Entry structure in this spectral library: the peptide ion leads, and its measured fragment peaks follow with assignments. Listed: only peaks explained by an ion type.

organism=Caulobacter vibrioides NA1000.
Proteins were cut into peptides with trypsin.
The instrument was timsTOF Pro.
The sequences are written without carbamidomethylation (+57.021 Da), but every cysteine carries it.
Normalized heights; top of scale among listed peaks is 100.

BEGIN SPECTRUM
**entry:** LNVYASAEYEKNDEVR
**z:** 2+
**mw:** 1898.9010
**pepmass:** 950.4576
M/Z int ion
228.133 2 b2
274.182 2 y2
309.194 1 b3-H2O
327.203 2 b3
403.232 6 y3
518.257 1 y4
626.792 2 y10++
632.307 2 y5
705.830 2 y12++
760.381 4 y6
836.896 2 y14++
889.427 1 y7
893.918 4 y15++
941.455 2 precursor-H2O++
941.955 4 precursor-NH3++
1181.560 2 y9
1252.577 2 y10
1339.607 2 y11
1410.652 2 y12
1899.907 100 precursor
END SPECTRUM
Conf.: very strong

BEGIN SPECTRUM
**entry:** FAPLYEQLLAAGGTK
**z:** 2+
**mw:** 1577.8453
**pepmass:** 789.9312
M/Z int ion
211.143 2 int PL
305.182 2 y3
316.163 4 b3
362.201 1 y4
374.207 5 int PLY
401.257 1 a4
429.251 4 b4
433.240 7 y5
484.279 1 int EQLL
503.250 6 int PLYE
504.276 7 y6
564.321 3 a5
592.316 5 b5
617.360 11 y7
671.871 3 y13-H2O++
721.365 4 b6
730.445 8 y8
744.390 2 int PLYEQL
962.495 2 b8
987.549 9 y10
1150.609 14 y11
1263.695 2 y12
1342.731 6 y13-H2O
1360.750 100 y13
1431.788 9 y14
1578.850 4 precursor
END SPECTRUM
Conf.: very strong